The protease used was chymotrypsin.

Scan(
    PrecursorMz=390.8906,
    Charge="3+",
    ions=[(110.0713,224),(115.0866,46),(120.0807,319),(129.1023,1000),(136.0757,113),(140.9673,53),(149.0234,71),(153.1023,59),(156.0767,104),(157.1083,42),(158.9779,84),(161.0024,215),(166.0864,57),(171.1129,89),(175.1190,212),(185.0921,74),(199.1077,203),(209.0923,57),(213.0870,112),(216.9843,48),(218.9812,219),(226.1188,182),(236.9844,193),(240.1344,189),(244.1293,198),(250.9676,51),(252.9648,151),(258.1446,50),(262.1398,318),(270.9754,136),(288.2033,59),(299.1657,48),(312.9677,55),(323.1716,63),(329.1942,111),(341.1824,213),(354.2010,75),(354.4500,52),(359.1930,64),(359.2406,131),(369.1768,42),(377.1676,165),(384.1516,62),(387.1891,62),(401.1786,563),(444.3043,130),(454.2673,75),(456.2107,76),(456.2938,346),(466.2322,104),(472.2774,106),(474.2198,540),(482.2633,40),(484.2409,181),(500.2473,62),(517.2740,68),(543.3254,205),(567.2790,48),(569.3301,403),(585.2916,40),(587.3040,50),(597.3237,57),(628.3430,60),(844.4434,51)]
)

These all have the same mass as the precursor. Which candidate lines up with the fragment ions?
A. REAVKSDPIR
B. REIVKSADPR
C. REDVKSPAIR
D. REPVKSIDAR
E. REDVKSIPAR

Candidate C: REDVKSPAIR.

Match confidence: 99%
Fragment ions:
157.11 y1-H2O
175.12 y1
288.20 y2
359.24 y3
384.15 b3-NH3
401.18 b3
456.29 y4
500.25 b4
543.33 y5
628.34 b5